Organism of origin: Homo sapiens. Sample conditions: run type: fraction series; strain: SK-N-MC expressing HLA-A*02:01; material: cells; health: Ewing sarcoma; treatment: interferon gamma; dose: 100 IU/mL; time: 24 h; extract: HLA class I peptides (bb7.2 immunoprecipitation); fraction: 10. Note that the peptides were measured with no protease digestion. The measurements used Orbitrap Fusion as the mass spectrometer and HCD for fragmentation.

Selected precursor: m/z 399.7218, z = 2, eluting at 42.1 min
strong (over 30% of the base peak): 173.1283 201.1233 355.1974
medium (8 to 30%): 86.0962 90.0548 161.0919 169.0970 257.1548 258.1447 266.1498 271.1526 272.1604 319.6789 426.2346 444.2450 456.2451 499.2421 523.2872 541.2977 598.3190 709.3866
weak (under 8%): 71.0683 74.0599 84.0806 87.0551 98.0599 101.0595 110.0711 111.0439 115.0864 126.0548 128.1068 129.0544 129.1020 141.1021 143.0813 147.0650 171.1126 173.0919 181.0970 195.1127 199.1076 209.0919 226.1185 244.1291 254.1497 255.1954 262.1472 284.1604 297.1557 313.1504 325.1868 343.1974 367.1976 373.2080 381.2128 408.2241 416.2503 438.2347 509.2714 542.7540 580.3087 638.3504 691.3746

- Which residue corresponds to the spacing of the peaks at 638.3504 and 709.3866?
  Between the peaks lies a gap of 71.0362, matching alanine (A), for which the residue mass is 71.0371.

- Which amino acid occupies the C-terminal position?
  A, that is, alanine.

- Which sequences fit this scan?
  SLAATPPAA
Assignment confidence: near certain, 99%

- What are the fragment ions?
  355.1974 y4, 173.1283 a2, 201.1233 b2, 86.0962 immonium L/I, 258.1447 y3, 90.0548 y1, 444.2450 b5, 426.2346 b5-H2O, 272.1604 b3, 266.1498 int PPA, 541.2977 b6, 169.0970 int PA, 709.3866 b8, 161.0919 y2, 598.3190 y7, 523.2872 b6-H2O, 456.2451 y5, 226.1185 int AAT-H2O, 343.1974 b4, 195.1127 int PP, 141.1021 int PA-CO, 509.2714 y6-H2O, 244.1291 int AAT, 638.3504 b7, 416.2503 a5, 438.2347 y5-H2O, 143.0813 y2-H2O, 580.3087 y7-H2O, 173.0919 int AT, 74.0599 immonium T, 199.1076 int TP, 171.1126 int TP-CO, 691.3746 b8-H2O, 254.1497 b3-H2O, 325.1868 b4-H2O, 181.0970 int TP-H2O, 367.1976 int ATPP

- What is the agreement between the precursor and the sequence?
  Since the calculated m/z is 399.7214, the error works out to +0.9 ppm.

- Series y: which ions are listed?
  y1, y2, y3, y4, y5 and y7.